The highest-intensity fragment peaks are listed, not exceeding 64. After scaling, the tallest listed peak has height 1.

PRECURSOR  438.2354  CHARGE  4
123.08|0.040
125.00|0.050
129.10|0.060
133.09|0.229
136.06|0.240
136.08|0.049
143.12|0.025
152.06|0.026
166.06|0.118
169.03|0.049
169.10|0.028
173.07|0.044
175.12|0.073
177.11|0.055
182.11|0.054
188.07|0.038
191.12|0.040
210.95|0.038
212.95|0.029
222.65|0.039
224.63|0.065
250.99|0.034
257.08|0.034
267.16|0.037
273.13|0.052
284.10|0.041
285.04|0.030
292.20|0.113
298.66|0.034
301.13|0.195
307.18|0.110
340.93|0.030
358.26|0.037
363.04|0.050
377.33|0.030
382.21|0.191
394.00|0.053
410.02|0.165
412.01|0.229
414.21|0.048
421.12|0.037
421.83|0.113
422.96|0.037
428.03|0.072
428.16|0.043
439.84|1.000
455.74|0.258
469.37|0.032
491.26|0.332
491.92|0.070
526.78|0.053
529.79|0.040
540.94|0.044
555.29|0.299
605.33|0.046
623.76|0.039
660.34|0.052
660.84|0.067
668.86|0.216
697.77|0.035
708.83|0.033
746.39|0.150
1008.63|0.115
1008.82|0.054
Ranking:
#1 LYHQVGAAFGFDRLR (very strong, 99%)
PTMs: none
Elemental formula: C81H120N24O20
Mass error: +0.8 ppm
Share of listed intensity explained: 31%
Cleavages seen: 9 of 14
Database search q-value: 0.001
Protein: NAD-specific glutamate dehydrogenase GdhZ (gdhZ, A0A0H3C571)
Position in protein: 1491-1505
Order taken from the database: L1-Y2, Q4-V5, G10-D12, R13-L14
Peak labels:
imm(Y): 136.08
y1+: 175.12
y3++: 222.65
y6++: 382.21
b3+: 414.21
y7++: 455.74
y8++: 491.26
y13+++: 491.92
y9++: 526.78
y10++: 555.29
y12-NH3++: 660.34
y12-NH3++ isotope: 660.84
y12++: 668.86
y6-NH3+: 746.39

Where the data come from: The sample was sourced from Caulobacter vibrioides NA1000. Cells lysed by pressure disruption, TCA/acetone protein precipitation, Lys-C/trypsin digestion, SCX fractionation, Fe-IMAC phosphopeptide enrichment; nano-LC C18 reversed phase, Q Exactive data-dependent MS/MS, positive mode. Sample details: strain: NA1000; material: cells; genotype: wild type; time: exponential phase; medium: PYE; extract: SCX fraction, IMAC phosphopeptide enrichment. Protein digestion was performed with trypsin. Spectra from Q Exactive, fragmentation method HCD.